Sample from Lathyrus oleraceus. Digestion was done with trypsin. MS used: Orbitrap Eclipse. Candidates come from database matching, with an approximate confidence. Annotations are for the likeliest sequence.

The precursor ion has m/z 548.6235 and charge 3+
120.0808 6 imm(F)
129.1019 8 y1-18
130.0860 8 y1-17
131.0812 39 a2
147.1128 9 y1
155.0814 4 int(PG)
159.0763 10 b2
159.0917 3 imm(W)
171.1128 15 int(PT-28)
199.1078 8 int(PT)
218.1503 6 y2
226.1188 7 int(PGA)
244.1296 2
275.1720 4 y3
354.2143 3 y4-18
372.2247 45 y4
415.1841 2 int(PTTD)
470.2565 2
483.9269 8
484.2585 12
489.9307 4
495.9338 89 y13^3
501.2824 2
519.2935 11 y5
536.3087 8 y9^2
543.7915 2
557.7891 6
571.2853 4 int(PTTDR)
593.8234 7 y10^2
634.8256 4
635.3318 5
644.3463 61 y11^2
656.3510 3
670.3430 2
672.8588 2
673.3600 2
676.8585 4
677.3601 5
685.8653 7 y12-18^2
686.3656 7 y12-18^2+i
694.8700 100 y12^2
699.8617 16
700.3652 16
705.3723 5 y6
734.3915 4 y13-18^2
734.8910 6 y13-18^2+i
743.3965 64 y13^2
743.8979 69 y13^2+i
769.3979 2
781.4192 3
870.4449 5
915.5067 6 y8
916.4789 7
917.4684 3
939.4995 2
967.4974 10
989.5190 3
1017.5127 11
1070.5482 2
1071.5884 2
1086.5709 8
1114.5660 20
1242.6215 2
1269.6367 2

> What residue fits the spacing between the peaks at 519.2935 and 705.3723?
A difference of 186.0788 is observed; it matches tryptophan (W), residue mass 186.0793.

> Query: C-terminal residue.
Lysine, i.e. K.

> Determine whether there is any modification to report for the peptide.
Nope.

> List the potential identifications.
SAPTTDRPLWFPGAK
Confidence: 0.99